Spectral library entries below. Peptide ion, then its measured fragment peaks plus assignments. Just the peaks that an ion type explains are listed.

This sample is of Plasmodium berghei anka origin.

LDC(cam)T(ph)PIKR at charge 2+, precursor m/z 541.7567
133.043 (1717) "imm. C(cam)" / 175.119 (4299) "y1" / 201.123 (2092) "a2" / 229.118 (4745) "b2"
298.697 (2591) "y5-H3PO4(2+)" / 303.214 (1356) "y2" / 339.238 (631) "internal PIK" / 342.051 (565) "internal C(cam)T(ph)"
378.712 (4075) "y6-H3PO4(2+)" / 389.149 (1318) "b3" / 418.696 (632) "y6-H2O(2+)" / 419.189 (1890) "y6-NH3(2+)"
427.702 (6074) "y6(2+)" / 436.226 (2792) "y7-H3PO4(2+)" / 472.186 (1237) "b4-H3PO4" / 476.702 (718) "y7-NH3(2+)"
485.215 (7188) "y7(2+)" / 492.769 (9919) "parent-H3PO4(2+)" / 513.351 (10000) "y4" / 532.752 (1634) "parent-H2O(2+)"
596.388 (3778) "y5-H3PO4" / 682.326 (566) "b6-H3PO4" / 756.419 (2092) "y6-H3PO4" / 854.398 (1392) "y6"
871.444 (2011) "y7-H3PO4" / 969.422 (2618) "y7"
Confidence in the match: very strong, 99%

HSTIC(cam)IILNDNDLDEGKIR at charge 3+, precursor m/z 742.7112
175.119 (1203) "y1" / 199.181 (370) "internal II-CO" / 207.088 (414) "b2-H2O" / 225.098 (1875) "b2"
227.176 (330) "internal II" / 228.134 (421) "internal LN" / 230.077 (644) "internal ND" / 246.127 (456) "internal IC(cam)-CO"
274.122 (645) "internal IC(cam)" / 288.203 (1071) "y2" / 292.680 (420) "y5-H2O(2+)" / 300.134 (1543) "b5(2+)"
308.136 (453) "b3-H2O" / 326.146 (390) "b3" / 343.162 (619) "internal LND" / 345.104 (272) "internal DND"
356.676 (930) "b6(2+)" / 359.199 (294) "y6(2+)" / 375.170 (453) "internal TIC(cam)" / 387.207 (589) "internal IC(cam)I"
411.235 (256) "a4" / 413.219 (898) "b7(2+)" / 415.741 (665) "y7(2+)" / 416.298 (267) "y3"
421.220 (691) "b4-H2O" / 439.230 (1869) "b4" / 459.148 (533) "internal NDND" / 462.203 (302) "internal STIC(cam)"
473.255 (294) "y8(2+)" / 473.320 (2172) "y4" / 488.254 (292) "internal TIC(cam)I" / 530.276 (643) "y9(2+)"
571.266 (313) "a5" / 575.288 (320) "b10-H2O(2+)" / 581.251 (650) "b5-H2O" / 584.352 (311) "y5-H2O"
587.789 (532) "y10(2+)" / 599.261 (5498) "b5" / 602.363 (3513) "y5" / 636.299 (359) "y11-NH3(2+)"
644.811 (1136) "y11(2+)" / 684.350 (1307) "a6" / 692.841 (422) "y12-NH3(2+)" / 694.335 (1714) "b6-H2O"
699.380 (244) "y6-H2O" / 700.367 (258) "y6-NH3" / 701.354 (848) "y12(2+)" / 712.346 (10000) "b6"
717.390 (4358) "y6" / 736.709 (474) "parent-H2O(3+)" / 737.041 (767) "parent-NH3(3+)" / 757.895 (427) "y13(2+)"
797.435 (770) "a7" / 807.419 (1350) "b7-H2O" / 825.430 (6826) "b7" / 830.474 (3291) "y7"
894.453 (329) "y15(2+)" / 910.517 (258) "a8" / 920.502 (476) "b8-H2O" / 927.489 (349) "y8-H2O"
938.513 (1605) "b8" / 945.501 (2637) "y8" / 1001.517 (284) "y17(2+)" / 1042.519 (679) "y9-NH3"
1045.033 (301) "y18(2+)" / 1052.557 (418) "b9" / 1059.544 (3350) "y9" / 1156.561 (465) "y10-H2O"
1157.548 (909) "y10-NH3" / 1167.580 (472) "b10" / 1174.571 (3650) "y10" / 1270.603 (544) "y11-H2O"
1271.589 (3057) "y11-NH3" / 1288.614 (7637) "y11" / 1379.632 (286) "b12-NH3" / 1383.686 (405) "y12-H2O"
1384.672 (2084) "y12-NH3" / 1396.653 (764) "b12" / 1401.698 (4753) "y12" / 1497.756 (583) "y13-NH3"
1514.781 (1240) "y13"
Confidence in the match: very strong, 99%

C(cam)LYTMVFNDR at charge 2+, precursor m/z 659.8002
120.081 (2603) "imm. F" / 133.043 (1011) "a1" / 136.076 (1210) "imm. Y" / 158.092 (328) "y1-NH3"
175.119 (2710) "y1" / 246.127 (9751) "a2" / 262.119 (1635) "internal FN" / 265.118 (425) "internal YT"
274.122 (3496) "b2" / 404.190 (517) "y3" / 437.185 (1155) "b3" / 520.227 (460) "b4-H2O"
551.258 (2008) "y4" / 650.326 (2051) "y5" / 781.369 (2556) "y6" / 882.414 (6001) "y7"
1027.465 (958) "y8-H2O" / 1045.477 (10000) "y8" / 1158.563 (643) "y9"
Confidence in the match: very strong, 99%